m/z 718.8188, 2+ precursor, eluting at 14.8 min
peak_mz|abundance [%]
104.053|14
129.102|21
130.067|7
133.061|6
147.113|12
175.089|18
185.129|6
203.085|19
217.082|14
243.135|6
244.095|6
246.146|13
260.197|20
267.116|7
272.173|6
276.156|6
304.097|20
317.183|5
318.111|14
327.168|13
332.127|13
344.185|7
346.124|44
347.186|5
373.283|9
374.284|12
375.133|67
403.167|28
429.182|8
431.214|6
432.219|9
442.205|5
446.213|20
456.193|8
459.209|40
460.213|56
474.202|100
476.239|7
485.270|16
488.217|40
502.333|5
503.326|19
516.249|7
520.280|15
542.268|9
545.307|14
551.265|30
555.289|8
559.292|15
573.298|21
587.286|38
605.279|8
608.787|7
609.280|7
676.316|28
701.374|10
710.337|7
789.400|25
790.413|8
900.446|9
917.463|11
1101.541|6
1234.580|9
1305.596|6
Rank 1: MADW(+15.99)QIAEEAEK (prob. 90%)
Formula: C61H93N15O23S
Calculated monoisotopic mass: 1435.6289 Da
Error: -4.1 ppm
Backbone bonds with an ion: 10 of 11
Fragment ions: 147.113 (y1 +K), 276.156 (y2 +E), 476.239 (y4 +EA), 605.279 (y5 +E), 676.316 (y6 +A), 789.400 (y7 +I), 917.463 (y8 +Q), 1305.596 (y11 +ADW(+15.99)), 203.085 (b2 +MA), 318.111 (b3 +D), 129.102 (y1-H2O), 459.209 (y4-NH3), 551.265 (y9-H2O++), 175.089 (a2), 104.053 (Imm-M)

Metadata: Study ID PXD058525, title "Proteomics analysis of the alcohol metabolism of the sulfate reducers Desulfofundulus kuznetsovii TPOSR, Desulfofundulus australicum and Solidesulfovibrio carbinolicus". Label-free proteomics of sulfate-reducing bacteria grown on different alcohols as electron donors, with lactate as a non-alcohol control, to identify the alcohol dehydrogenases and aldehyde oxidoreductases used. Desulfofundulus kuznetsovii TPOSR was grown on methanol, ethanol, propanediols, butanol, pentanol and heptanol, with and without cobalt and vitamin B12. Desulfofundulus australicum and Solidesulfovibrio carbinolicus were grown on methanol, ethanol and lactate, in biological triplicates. Enzymatic digestion was performed using trypsin. MS instrument: Orbitrap Exploris 480 | fragmentation: HCD.